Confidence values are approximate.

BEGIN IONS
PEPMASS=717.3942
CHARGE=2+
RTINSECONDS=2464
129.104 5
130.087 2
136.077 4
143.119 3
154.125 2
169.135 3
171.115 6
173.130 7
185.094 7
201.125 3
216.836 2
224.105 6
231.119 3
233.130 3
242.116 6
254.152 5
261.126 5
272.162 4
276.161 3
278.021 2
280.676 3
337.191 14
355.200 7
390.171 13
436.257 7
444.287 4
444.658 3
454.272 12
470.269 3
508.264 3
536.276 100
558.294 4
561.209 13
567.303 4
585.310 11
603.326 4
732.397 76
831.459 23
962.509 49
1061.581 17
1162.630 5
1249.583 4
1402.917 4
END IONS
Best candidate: LGTTVMVPVPYEK
Match confidence: confident
PTMs: none | Formula: C66H108N14O19S | Calculated monoisotopic mass: 1432.7636 Da | Mass error: +7.2 ppm | Intensity explained: 79% | Order not shown by the fragments: L1-G2, P8-V9, P10-Y11, E12-K13
Annotation: 276.161 is y2, 536.276 is y4, 732.397 is y6, 831.459 is y7, 962.509 is y8, 1061.581 is y9, 1162.630 is y10, 171.115 is b2, 272.162 is b3, 603.326 is b6, 129.104 is y1-H2O, 130.087 is y1-NH3, 254.152 is b3-H2O, 355.200 is b4-H2O, 454.272 is b5-H2O, 585.310 is b6-H2O, 143.119 is a2, 173.130 is internal-TV-CO, 201.125 is internal-TV, 231.119 is internal-VM, 233.130 is internal-PY-CO, 261.126 is internal-PY, 390.171 is internal-PYE, 136.077 is imm. Y

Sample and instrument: Species sampled: Homo sapiens. Precursors were fragmented using HCD.